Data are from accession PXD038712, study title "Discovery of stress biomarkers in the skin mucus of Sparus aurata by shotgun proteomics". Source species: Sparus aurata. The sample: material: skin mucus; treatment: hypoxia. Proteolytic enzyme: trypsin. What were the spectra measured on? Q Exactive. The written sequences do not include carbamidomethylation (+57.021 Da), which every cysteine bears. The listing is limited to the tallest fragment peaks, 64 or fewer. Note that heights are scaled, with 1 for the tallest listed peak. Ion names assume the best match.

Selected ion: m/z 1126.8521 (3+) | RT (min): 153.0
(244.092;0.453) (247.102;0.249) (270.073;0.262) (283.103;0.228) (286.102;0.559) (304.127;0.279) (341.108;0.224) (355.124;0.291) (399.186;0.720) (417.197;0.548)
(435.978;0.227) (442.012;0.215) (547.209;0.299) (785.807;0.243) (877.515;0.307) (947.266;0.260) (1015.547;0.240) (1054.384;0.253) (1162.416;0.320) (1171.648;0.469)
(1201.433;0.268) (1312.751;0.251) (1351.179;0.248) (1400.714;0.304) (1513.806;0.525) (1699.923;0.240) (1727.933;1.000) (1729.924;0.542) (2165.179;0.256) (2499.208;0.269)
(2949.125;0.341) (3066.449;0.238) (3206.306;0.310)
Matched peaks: y2 +NN = 247.102, y3 +G = 304.127, y6 +GGE = 547.209, y11 = 1162.416, b4 = 417.197, b9 = 1015.547, b10 +R = 1171.648, b12 +DN = 1400.714, b13 +L = 1513.806, b15 +TL = 1727.933, b3-H2O = 286.102, b4-H2O = 399.186, int DQ = 244.092
Proposed sequence: DSTLIMQLLRDNLTLWTSDQQDDEGGEGNN (0.90)
Formula: C139H220N40O56S | Theoretical neutral mass: 3377.5318 Da | Error: +0.8 ppm | Source protein: Tyrosine 3-monooxygenase/tryptophan 5-monooxygenase activation protein gamma (YWHAG, A0A671TPX3) | Species: Sparus aurata | Measured neutral mass: 3377.534 Da | Order not shown by the fragments: D1-L4, I5-L9, D11-N12, T14-L15, W16-D19, Q20-E24, G25-E27